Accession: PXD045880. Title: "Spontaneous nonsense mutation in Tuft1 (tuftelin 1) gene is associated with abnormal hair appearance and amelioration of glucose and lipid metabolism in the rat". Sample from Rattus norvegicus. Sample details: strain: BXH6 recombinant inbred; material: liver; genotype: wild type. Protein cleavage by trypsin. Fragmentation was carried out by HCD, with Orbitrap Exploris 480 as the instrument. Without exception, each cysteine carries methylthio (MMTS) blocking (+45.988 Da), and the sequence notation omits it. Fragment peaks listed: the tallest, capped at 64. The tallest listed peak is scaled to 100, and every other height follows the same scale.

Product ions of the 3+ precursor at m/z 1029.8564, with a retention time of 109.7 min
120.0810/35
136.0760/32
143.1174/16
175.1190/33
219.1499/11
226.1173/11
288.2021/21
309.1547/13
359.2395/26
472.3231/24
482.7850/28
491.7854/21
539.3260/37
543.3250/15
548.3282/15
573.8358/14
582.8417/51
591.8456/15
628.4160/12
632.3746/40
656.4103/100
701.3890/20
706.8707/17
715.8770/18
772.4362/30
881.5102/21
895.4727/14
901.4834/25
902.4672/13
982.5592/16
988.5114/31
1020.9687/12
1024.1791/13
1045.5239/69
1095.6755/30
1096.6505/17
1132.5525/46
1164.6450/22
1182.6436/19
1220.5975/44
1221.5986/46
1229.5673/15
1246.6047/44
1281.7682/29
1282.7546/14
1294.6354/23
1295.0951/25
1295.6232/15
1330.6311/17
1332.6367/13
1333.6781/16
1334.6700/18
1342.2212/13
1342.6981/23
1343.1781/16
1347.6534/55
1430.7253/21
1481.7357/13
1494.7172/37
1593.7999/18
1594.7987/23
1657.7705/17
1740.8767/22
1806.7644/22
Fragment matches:
y1 175.1190
y2 288.2021
y3 359.2395
y4 472.3231
y6 701.3890
y7 772.4362
y8 901.4834
y9 988.5114
y10 1045.5239
y11 1132.5525
y12 1246.6047
y13 1347.6534
y14 1494.7172
y15 1657.7705
y16 1806.7644
b5 543.3250
b6 656.4103
b8 881.5102
b9 982.5592
b9(2+) 491.7854
b10(2+) 548.3282
b11(2+) 591.8456
b12 1281.7682
b13 1430.7253
b13(2+) 715.8770
b14 1593.7999
b15 1740.8767
y12-17 1229.5673
y13-17 1330.6311
b9-18(2+) 482.7850
b10-18(2+) 539.3260
b11-18(2+) 582.8417
b12-18(2+) 632.3746
b13-18(2+) 706.8707
a6 628.4160
precursor-17(3+) 1024.1791
PQ internal 226.1173
imm. F 120.0810
imm. Y 136.0760
b14 isotope 1594.7987
Ranked matches:
1. RLTATLPQTLSVCYFTNSGSEANDLALR, probability 90%
Calculated monoisotopic mass: 3086.5165 Da; Matched intensity: 71%; Backbone bonds with an ion: 21 of 27; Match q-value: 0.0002; Residues the ladder does not order: R1-T5, P7-Q8, N23-D24